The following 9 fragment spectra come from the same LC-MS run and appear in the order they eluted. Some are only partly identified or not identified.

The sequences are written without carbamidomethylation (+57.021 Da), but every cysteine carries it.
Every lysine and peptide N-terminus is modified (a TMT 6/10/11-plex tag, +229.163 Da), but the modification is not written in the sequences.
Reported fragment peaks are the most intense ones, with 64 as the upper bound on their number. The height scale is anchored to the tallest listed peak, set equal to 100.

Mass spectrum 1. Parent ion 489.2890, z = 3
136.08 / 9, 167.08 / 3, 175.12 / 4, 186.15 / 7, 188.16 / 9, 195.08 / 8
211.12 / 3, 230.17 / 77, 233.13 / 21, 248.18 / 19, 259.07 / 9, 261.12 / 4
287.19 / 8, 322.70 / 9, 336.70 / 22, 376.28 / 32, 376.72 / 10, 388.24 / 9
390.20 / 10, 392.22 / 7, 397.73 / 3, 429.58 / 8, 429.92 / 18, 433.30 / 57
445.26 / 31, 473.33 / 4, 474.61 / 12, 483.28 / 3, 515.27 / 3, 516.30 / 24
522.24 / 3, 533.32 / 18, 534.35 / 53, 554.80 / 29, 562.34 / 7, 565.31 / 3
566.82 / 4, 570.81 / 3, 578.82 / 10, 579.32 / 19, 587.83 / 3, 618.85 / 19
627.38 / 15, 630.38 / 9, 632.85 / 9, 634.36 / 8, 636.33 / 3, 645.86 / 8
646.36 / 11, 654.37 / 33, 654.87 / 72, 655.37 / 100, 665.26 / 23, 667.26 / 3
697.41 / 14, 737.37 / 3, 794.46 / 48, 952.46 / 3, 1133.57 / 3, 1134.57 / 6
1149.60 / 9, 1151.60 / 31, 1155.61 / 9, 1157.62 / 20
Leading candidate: GTGARPYTGK
Confidence: 99%
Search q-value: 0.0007
Measured neutral mass: 1464.845 Da
Residues the ladder does not order: none
Fragment matches: immonium Y = 136.08 | cleaved tag = 230.17 | int PY-CO = 233.13 | int PY = 261.12 | b_1 = 287.19 | b_5(2+) = 336.70 | y_1 = 376.28 | b_6-NH3(2+) = 376.72 | b_2 = 388.24 | y_5(2+) = 397.73 | y_2 = 433.30 | b_3 = 445.26 | precursor-H2O(3+) = 483.28 | b_4 = 516.30 | y_3 = 534.35 | b_5-NH3 = 655.37 | y_4 = 697.41 | y_5 = 794.46

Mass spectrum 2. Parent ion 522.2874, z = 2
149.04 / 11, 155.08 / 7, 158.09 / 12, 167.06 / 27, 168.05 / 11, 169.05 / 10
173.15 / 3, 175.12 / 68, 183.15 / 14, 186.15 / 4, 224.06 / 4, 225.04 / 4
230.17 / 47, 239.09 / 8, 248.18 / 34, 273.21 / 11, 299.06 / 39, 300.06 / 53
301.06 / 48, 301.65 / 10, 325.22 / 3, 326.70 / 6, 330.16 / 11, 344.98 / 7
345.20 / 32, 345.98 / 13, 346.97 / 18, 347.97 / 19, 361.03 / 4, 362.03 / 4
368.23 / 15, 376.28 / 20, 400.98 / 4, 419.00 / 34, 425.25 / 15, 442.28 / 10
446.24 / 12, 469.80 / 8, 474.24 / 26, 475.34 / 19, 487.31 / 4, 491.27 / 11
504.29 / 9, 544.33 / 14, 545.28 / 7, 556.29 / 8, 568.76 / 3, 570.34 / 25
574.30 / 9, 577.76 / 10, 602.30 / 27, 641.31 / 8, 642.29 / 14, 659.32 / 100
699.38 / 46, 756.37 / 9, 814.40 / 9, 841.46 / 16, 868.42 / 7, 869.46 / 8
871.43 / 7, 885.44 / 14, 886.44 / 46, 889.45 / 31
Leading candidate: DEQGPIR
Confidence: 99%
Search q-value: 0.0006
Measured neutral mass: 1042.560 Da
Residues the ladder does not order: none
Fragment matches: y_1-NH3 = 158.09 | y_1 = 175.12 | cleaved tag = 230.17 | b_1 = 345.20 | y_3-NH3 = 368.23 | y_4-NH3 = 425.25 | y_4 = 442.28 | a_2 = 446.24 | b_2 = 474.24 | y_5 = 570.34 | a_3 = 574.30 | b_3 = 602.30 | b_4-H2O = 641.31 | b_4-NH3 = 642.29 | b_4 = 659.32 | y_6 = 699.38 | b_5 = 756.37 | a_6 = 841.46 | b_6 = 869.46

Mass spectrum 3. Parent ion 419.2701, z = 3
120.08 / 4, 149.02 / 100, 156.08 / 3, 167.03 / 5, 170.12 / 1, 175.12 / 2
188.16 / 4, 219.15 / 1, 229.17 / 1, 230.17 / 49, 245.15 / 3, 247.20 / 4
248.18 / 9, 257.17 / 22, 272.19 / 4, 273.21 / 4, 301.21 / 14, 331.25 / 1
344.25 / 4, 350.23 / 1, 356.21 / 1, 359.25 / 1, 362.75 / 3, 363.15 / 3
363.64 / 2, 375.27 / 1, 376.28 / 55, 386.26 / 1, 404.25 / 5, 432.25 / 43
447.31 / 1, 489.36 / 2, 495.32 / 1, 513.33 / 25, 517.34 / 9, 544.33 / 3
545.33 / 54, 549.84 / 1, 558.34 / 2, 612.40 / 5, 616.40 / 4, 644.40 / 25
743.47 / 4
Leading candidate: AMLVVHK
Confidence: 99%
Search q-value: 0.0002
Measured neutral mass: 1254.788 Da
Residues the ladder does not order: none
Fragment matches: cleaved tag = 230.17 | y_2(2+) = 257.17 | a_1 = 273.21 | b_1 = 301.21 | y_1-NH3 = 359.25 | y_1 = 376.28 | a_2 = 404.25 | b_2 = 432.25 | y_2-H2O = 495.32 | y_2 = 513.33 | a_3 = 517.34 | b_3 = 545.33 | y_3 = 612.40 | a_4 = 616.40 | b_4 = 644.40 | b_5 = 743.47

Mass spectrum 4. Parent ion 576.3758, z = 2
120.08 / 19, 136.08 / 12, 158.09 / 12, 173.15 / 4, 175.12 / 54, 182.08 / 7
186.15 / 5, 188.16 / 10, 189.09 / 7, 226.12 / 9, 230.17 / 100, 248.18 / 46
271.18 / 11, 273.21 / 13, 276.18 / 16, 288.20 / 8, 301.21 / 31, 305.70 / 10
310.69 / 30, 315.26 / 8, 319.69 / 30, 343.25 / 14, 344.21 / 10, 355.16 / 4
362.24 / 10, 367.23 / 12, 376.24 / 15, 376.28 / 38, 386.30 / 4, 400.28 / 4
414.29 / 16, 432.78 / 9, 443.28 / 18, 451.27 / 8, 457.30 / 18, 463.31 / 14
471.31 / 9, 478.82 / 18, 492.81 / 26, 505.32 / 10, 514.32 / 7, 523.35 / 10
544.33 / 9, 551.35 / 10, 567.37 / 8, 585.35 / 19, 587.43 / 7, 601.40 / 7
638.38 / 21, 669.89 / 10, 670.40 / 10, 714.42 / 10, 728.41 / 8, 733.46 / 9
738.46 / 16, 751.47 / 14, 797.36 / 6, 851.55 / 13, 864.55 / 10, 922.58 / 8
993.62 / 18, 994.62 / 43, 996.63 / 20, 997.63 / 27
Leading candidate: ALHSLLLR
Confidence: 99%
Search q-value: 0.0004
Measured neutral mass: 1150.737 Da
Residues the ladder does not order: none
Fragment matches: y_1-NH3 = 158.09 | y_1 = 175.12 | cleaved tag = 230.17 | y_2-NH3 = 271.18 | a_1 = 273.21 | y_2 = 288.20 | b_1 = 301.21 | b_4-H2O(2+) = 310.69 | b_4(2+) = 319.69 | b_5-H2O(2+) = 367.23 | b_5(2+) = 376.24 | a_2 = 386.30 | b_2 = 414.29 | b_6(2+) = 432.78 | int LHSL = 451.27 | a_3 = 523.35 | b_3 = 551.35 | precursor-H2O(2+) = 567.37 | y_5 = 601.40 | b_4 = 638.38 | b_5-H2O = 733.46 | y_6 = 738.46 | b_5 = 751.47 | y_7 = 851.55 | b_6 = 864.55

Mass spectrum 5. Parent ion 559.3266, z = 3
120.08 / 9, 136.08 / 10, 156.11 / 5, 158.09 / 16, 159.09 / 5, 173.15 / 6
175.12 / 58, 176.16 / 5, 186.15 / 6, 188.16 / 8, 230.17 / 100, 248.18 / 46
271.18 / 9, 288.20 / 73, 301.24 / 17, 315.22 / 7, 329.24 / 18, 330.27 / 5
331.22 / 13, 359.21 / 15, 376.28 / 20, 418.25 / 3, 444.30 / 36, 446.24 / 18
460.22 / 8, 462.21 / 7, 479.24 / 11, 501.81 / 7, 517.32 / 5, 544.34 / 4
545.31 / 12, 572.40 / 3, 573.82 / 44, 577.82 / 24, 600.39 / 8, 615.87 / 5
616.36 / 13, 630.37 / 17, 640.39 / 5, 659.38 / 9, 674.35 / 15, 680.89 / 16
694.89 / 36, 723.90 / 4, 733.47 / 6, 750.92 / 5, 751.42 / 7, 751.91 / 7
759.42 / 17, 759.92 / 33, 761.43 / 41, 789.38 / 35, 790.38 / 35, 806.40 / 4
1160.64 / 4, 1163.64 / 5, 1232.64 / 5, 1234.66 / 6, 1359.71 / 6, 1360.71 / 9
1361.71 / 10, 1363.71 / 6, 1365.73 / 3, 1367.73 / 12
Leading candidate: ESVEDKLELR
Confidence: 99%
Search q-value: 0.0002
Measured neutral mass: 1674.958 Da
Residues the ladder does not order: none
Fragment matches: y_1-NH3 = 158.09 | y_1 = 175.12 | cleaved tag = 230.17 | y_2-NH3 = 271.18 | y_2 = 288.20 | a_1 = 331.22 | b_1 = 359.21 | a_2 = 418.25 | y_5(2+) = 444.30 | b_2 = 446.24 | y_6(2+) = 501.81 | a_3 = 517.32 | b_3 = 545.31 | b_6(2+) = 573.82 | int KLE = 600.39 | y_8(2+) = 615.87 | b_7(2+) = 630.37 | y_9(2+) = 659.38 | b_4 = 674.35 | b_8(2+) = 694.89 | b_5 = 789.38 | b_5 M+1 = 790.38

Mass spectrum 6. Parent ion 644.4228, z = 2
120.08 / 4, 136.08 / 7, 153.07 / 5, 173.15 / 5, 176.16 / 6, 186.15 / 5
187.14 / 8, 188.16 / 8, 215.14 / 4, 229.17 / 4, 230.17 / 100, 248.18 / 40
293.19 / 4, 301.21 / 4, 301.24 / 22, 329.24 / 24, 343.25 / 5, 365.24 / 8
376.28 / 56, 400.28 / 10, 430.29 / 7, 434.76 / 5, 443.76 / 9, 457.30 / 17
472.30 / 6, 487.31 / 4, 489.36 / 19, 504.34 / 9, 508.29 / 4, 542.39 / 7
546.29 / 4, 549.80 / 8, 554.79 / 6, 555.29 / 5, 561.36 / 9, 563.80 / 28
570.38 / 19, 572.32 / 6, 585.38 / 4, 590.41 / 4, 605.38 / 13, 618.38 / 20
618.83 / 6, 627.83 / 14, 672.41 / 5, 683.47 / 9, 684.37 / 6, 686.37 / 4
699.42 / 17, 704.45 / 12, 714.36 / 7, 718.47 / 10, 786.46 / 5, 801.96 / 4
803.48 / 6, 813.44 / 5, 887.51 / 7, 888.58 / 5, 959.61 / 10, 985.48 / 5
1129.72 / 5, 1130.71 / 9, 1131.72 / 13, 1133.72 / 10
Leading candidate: VAGLLTQK
Confidence: 99%
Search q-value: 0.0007
Measured neutral mass: 1286.831 Da
Residues the ladder does not order: none
Fragment matches: cleaved tag = 230.17 | a_1 = 301.24 | b_1 = 329.24 | y_1 = 376.28 | b_2 = 400.28 | b_3 = 457.30 | y_2-NH3 = 487.31 | y_2 = 504.34 | a_4 = 542.39 | b_4 = 570.38 | y_3 = 605.38 | b_5 = 683.47 | y_4 = 718.47 | y_7 = 959.61

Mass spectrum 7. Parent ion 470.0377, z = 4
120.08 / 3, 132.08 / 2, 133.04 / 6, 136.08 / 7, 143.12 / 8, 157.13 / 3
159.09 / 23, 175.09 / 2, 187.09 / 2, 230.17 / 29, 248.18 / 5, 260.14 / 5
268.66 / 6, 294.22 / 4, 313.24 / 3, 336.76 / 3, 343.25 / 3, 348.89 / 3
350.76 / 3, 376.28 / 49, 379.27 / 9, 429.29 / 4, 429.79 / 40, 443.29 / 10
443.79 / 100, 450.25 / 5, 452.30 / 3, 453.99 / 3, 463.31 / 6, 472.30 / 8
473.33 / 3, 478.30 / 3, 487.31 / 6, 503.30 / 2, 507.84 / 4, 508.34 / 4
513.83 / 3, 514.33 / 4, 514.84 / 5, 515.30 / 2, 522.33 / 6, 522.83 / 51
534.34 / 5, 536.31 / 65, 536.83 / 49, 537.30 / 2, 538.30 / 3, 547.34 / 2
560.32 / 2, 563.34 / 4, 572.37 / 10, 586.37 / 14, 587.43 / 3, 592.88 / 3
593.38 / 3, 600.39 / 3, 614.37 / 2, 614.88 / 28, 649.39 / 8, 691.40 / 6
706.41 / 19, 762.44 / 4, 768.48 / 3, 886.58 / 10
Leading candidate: KLGEWVGLCK
Confidence: 99%
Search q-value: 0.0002
Measured neutral mass: 1876.122 Da
Residues the ladder does not order: none
Fragment matches: immonium C(cam) = 133.04 | immonium W = 159.09 | cleaved tag = 230.17 | y_2-NH3(2+) = 260.14 | y_2(2+) = 268.66 | b_1(2+) = 294.22 | b_2(2+) = 350.76 | y_1 = 376.28 | b_3(2+) = 379.27 | b_4(2+) = 443.79 | y_2 = 536.31 | b_5(2+) = 536.83 | b_6(2+) = 586.37 | b_1 = 587.43 | b_7(2+) = 614.88 | y_3 = 649.39 | y_4 = 706.41 | b_4 = 886.58

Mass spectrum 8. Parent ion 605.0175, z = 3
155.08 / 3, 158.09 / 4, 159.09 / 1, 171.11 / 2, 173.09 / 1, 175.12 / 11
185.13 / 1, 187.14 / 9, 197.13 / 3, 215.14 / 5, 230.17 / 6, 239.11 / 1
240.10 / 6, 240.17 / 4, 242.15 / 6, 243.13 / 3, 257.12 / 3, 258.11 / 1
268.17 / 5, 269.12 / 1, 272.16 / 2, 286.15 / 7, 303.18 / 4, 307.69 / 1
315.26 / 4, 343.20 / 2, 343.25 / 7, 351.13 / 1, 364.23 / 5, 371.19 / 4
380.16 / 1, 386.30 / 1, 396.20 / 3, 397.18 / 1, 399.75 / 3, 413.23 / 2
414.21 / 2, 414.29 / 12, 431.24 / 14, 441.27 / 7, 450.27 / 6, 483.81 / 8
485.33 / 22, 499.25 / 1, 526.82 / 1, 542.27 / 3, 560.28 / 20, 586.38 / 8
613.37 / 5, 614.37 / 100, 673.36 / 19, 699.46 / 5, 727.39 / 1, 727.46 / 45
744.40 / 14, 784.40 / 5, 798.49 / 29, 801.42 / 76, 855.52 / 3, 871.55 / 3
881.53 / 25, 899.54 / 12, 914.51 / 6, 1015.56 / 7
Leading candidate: LAAELATLGALEQQR
Confidence: 99%
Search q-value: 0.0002
Measured neutral mass: 1812.031 Da
Residues the ladder does not order: none
Fragment matches: int AT-H2O = 155.08 | y_1-NH3 = 158.09 | int LG = 171.11 | int AT = 173.09 | y_1 = 175.12 | int LA = 185.13 | int TL-CO = 187.14 | int TL-H2O = 197.13 | int TL = 215.14 | cleaved tag = 230.17 | int EQ-H2O = 240.10 | int LGA = 242.15 | int EL = 243.13 | int QQ = 257.12 | int EQ = 258.11 | int TLG = 272.16 | y_2-NH3 = 286.15 | y_2 = 303.18 | a_1 = 315.26 | int ATLG = 343.20 | b_1 = 343.25 | int LEQ = 371.19 | a_2 = 386.30 | y_3-H2O = 413.23 | y_3-NH3 = 414.21 | b_2 = 414.29 | y_3 = 431.24 | b_3 = 485.33 | int LEQQ = 499.25 | y_4-H2O = 542.27 | y_4 = 560.28 | a_4 = 586.38 | b_4 = 614.37 | y_5 = 673.36 | a_5 = 699.46 | y_14-NH3(2+) = 727.39 | b_5 = 727.46 | y_6 = 744.40 | y_7-NH3 = 784.40 | b_6 = 798.49 | y_7 = 801.42 | a_7 = 871.55 | b_7-H2O = 881.53 | b_7 = 899.54 | y_8 = 914.51 | y_9 = 1015.56

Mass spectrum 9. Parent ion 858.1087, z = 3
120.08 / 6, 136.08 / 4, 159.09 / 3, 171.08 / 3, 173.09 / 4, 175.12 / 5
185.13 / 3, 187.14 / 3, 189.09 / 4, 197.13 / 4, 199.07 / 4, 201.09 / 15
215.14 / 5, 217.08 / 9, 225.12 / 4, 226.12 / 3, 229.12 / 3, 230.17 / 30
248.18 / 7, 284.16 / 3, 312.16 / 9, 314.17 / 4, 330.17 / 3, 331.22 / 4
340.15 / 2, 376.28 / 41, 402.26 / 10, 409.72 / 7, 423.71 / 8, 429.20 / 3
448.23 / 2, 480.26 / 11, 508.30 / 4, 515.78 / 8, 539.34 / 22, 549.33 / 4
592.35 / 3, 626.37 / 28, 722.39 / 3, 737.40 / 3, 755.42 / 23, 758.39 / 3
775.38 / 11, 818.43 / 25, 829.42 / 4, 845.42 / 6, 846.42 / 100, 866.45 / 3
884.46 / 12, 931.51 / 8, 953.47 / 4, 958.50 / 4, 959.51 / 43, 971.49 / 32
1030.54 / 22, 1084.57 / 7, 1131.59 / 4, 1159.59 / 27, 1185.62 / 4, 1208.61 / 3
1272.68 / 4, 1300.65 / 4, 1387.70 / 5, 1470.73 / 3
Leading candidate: SSPEGAAVVQEELRELAESWR
Confidence: 60%
Measured neutral mass: 2571.304 Da
Fragment matches: immonium W = 159.09 | y_1 = 175.12 | cleaved tag = 230.17 | y_3 = 448.23 | b_6 = 758.39 | b_7 = 829.42

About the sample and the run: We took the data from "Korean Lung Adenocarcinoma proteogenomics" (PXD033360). Biological source: Homo sapiens. Conditions of this sample: material: lung tissue; clinical group: never-smoker lung adenocarcinoma without EGFR or ALK alteration; extract: tryptic peptides, high-pH reversed-phase fraction, global proteome; fraction: 3. Proteins were subjected to digestion with trypsin. Recorded with HCD fragmentation (instrument: Q Exactive).